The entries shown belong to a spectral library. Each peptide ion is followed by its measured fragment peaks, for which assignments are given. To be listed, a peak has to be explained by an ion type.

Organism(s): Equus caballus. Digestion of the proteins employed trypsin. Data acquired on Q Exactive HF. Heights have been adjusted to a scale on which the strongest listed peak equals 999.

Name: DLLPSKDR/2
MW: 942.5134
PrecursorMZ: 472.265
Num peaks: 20
157.10 27 internal PS-CO
158.09 16 y1-NH3
175.12 257 y1
185.09 28 internal PS
201.12 999 a2
216.14 33 internal SK
229.12 495 b2
272.14 54 y2-H2O
273.12 37 y2-NH3
290.15 420 y2
301.67 132 y5++
313.19 40 internal PSK
358.21 23 y6++
418.24 42 y3
428.22 24 internal PSKD
505.27 167 y4
584.32 76 y5-H2O
585.30 35 y5-NH3
602.33 916 y5
715.41 77 y6
Reliability: 99%

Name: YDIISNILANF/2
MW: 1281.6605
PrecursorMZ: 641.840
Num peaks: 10
136.08 845 imm Y
166.09 305 y1
251.10 236 a2
263.10 512 y2-NH3
279.10 847 b2
280.13 359 y2
315.17 999 internal ISN
392.18 979 b3
428.25 246 internal IISN
706.34 237 b6
Reliability: 99%

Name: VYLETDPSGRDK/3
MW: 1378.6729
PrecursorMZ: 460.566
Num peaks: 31
130.09 63 y1-NH3
136.08 999 imm Y
147.11 112 y1
157.10 16 internal PS-CO
185.09 44 internal PS
189.09 22 internal TD-CO
199.07 13 internal TD-H2O
213.09 36 internal DP
215.14 246 internal LE-CO
217.08 22 internal TD
235.14 324 a2
243.13 203 internal LE
245.12 12 b2-H2O
249.16 237 internal YL-CO
263.14 82 b2
277.15 21 internal YL
328.11 13 internal ETD-H2O
330.18 42 y6++
346.13 12 internal ETD
376.22 13 b3
398.21 17 internal PSGR
475.26 23 y4
513.24 44 internal PSGRD
562.30 118 y5
641.34 41 y6-H2O
642.32 45 y6-NH3
659.35 621 y6
774.37 68 y7
875.42 102 y8
986.46 15 y9-H2O
1004.46 58 y9
Reliability: 99%

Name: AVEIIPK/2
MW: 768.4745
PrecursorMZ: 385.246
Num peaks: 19
130.09 87 y1-NH3
143.12 680 a2
147.11 185 y1
171.11 160 b2
201.12 34 internal VE-CO
211.14 20 internal IP
215.14 167 internal EI-CO
225.12 33 internal EI-H2O
226.16 177 y2-H2O
227.14 17 y2-NH3
229.12 61 internal VE
243.13 149 internal EI
244.17 999 y2
300.16 31 b3
342.20 25 internal VEI
357.25 72 y3
470.34 25 y4
581.37 29 y5-H2O
599.38 91 y5
Reliability: 98%

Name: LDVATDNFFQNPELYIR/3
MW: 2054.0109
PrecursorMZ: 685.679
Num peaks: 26
136.08 453 imm Y
157.11 67 y1-H2O
158.09 91 y1-NH3
171.11 109 internal VA
175.12 999 y1
199.11 247 internal PE-CO
201.12 355 a2
212.10 81 internal NP
215.14 287 internal EL-CO
217.08 68 internal TD
227.10 148 internal PE
229.12 396 b2
230.08 79 internal DN
243.13 94 internal EL
276.14 81 internal FQ
288.20 90 y2
328.19 119 b3
340.19 94 internal PEL
399.22 83 b4
451.27 244 y3
564.35 453 y4
693.40 121 y5
790.45 847 y6
904.49 374 y7
1032.55 139 y8
1179.61 235 y9
Reliability: 99%

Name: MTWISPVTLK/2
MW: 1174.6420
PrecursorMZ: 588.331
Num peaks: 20
130.09 120 y1-NH3
147.11 207 y1
159.09 999 imm W
205.10 202 a2
215.09 67 b2-H2O
233.10 75 b2
260.20 30 y2
266.15 24 internal SPV-H2O
280.17 128 internal ISP-H2O
284.16 70 internal SPV
298.18 117 internal ISP
361.24 229 y3
385.21 33 internal SPVT
401.17 107 b3-H2O
460.31 23 y4
557.37 275 y5
626.39 34 y6-H2O
644.40 458 y6
757.48 227 y7
943.56 100 y8
Reliability: 99%